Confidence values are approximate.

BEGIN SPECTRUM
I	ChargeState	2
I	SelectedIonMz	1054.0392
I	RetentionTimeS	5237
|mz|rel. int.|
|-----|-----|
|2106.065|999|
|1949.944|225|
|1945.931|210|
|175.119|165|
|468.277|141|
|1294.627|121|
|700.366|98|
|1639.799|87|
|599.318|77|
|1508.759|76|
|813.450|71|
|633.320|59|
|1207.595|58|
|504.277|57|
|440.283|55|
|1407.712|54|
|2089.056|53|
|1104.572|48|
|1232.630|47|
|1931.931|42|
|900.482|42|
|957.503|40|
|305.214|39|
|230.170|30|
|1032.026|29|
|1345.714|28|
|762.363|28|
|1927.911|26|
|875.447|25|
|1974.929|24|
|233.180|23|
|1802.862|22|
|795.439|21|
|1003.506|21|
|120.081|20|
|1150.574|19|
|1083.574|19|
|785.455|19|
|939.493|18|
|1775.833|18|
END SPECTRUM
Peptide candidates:
* [TMTpro]-YMTISGFQIEETIDR (99%)
Molecular formula: C87[13C]7H148N20[15N]2O30S
Precursor error: +0.5 ppm
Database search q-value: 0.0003
Taxon: Rattus norvegicus
Residues whose order the peaks leave open: T12-D14
Peak annotations:
* 175.119 = y1+
* 468.277 = b1+
* 1294.627 = y11+
* 700.366 = b3+
* 1639.799 = y14+
* 599.318 = b2+
* 1508.759 = y13+
* 813.450 = b4+
* 633.320 = y5+
* 1207.595 = y10+
* 504.277 = y4+
* 440.283 = a1+
* 1407.712 = y12+
* 1104.572 = b7+
* 1232.630 = b8+
* 900.482 = b5+
* 957.503 = b6+
* 305.214 = cleaved tag
* 1345.714 = b9+
* 762.363 = y6+
* 875.447 = y7+
* 795.439 = b4-H2O+
* 1003.506 = y8+
* 120.081 = imm. F
* 1150.574 = y9+
* 785.455 = a4+
* 939.493 = b6-H2O+

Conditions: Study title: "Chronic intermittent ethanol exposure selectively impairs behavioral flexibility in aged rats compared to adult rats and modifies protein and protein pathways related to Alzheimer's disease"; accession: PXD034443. The sample was sourced from Rattus norvegicus. Sample details: material: hippocampus; time: aged (70 weeks old at start); tmt mix: ethanol gavage and water gavage rats; fraction: 2. Digestion of the proteins employed trypsin. Measured on Q Exactive HF.